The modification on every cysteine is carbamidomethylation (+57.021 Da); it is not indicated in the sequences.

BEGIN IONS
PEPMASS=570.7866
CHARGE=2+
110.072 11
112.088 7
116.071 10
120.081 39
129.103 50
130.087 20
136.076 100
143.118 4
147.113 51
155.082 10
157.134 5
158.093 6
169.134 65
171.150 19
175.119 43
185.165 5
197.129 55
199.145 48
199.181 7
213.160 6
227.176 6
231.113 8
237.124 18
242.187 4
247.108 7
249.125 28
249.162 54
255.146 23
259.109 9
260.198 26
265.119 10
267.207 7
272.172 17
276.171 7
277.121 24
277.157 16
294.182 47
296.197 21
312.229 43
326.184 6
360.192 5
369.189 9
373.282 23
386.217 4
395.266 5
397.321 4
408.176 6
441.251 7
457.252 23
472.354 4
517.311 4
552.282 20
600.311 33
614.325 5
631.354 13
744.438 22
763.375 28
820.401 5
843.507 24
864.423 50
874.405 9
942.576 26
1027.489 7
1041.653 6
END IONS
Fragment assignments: 112.088 [Imm-R-NH3] | 136.076 [Imm-Y] | 158.093 [y_1-NH3+] | 175.119 [y_1+] | 249.162 [a_2+] | 255.146 [y_2-NH3+] | 272.172 [y_2+] | 277.157 [b_2+] | 360.192 [b_3-H2O+] | 369.189 [y_3-NH3+] | 386.217 [y_3+] | 408.176 [int TYE[Methyl]] | 457.252 [y_4+] | 600.311 [y_5+] | 763.375 [y_6+] | 864.423 [y_7+] | 1027.489 [y_8+]
Proposed sequence: LYTYE[Methyl]ANPR (prob. 90%)
Share of listed intensity explained: 34%; Bonds covered: 8 of 8; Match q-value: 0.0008; Taxon: Neurospora crassa

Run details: Species: Neurospora crassa. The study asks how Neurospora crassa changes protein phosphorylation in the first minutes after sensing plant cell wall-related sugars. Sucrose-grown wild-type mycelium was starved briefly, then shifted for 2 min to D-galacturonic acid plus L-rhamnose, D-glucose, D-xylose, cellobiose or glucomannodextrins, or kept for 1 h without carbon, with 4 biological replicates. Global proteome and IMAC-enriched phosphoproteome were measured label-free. Conditions of this sample: strain: FGSC 2489; genotype: wild type; medium: Vogel's salts, pre-grown on 2% sucrose; treatment: cellobiose; dose: 0.5%; time: 2 minute. Protein digestion was performed with trypsin. Instrument | Q Exactive.